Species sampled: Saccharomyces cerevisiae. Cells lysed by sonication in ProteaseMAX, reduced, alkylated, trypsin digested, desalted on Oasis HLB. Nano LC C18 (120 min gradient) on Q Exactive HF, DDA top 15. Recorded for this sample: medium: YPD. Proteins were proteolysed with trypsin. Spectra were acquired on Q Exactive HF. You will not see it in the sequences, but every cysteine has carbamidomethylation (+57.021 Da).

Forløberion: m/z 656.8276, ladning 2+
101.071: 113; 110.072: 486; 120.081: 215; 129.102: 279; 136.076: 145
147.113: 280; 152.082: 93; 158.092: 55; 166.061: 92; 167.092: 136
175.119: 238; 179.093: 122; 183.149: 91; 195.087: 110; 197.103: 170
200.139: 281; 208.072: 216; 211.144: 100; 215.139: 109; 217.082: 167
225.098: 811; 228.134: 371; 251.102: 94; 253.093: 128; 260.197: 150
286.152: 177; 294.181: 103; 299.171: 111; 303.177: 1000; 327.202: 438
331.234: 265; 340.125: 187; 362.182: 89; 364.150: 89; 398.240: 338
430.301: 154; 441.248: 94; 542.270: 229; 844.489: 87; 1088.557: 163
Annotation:
* 101.071 = immonium Q
* 110.072 = immonium H
* 158.092 = y1-NH3
* 175.119 = y1
* 197.103 = a2
* 225.098 = b2
* 286.152 = y2-NH3
* 303.177 = y2
* 340.125 = b3
* 844.489 = y7
* 1088.557 = y9
ID: SHDETVLLDQR
Confidence: almost certain
Alternatives: none close
Mods: none
Mass error: -0.9 ppm
Cleavages seen: 5 of 10
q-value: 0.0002
Protein's organism: Saccharomyces cerevisiae
Specificity: one end was not made by the enzyme